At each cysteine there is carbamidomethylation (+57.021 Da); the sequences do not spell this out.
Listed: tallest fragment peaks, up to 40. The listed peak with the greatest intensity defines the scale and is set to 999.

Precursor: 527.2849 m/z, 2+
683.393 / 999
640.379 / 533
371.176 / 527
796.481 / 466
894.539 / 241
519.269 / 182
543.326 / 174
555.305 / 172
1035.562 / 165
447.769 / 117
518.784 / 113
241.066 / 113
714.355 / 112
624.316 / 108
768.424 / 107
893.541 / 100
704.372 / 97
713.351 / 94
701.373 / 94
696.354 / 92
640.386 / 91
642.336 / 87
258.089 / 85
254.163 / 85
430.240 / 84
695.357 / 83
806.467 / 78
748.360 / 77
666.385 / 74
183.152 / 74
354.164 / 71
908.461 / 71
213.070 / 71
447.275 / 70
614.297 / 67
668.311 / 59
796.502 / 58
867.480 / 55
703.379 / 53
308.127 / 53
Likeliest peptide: CPLPRPWK
Confidence: 0.99
Modified residues: only the fixed ones; Formula: C49H76N14O10S; Calculated monoisotopic mass: 1052.5590 Da; Bonds covered: 4 of 7; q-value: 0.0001; Neutral mass: 1052.555 Da; Stretches of unproven order: P4-R5, P6-K8
Annotated peaks: 683.393 -> y5, 371.176 -> b3, 796.481 -> y6, 518.784 -> p-NH3++, 624.316 -> b5, 893.541 -> y7, 704.372 -> b6-NH3, 258.089 -> b2, 254.163 -> int(PR), 430.240 -> y3, 666.385 -> y5-NH3, 447.275 -> y7++, 703.379 -> b6-H2O

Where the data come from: Proteolysis was carried out with trypsin.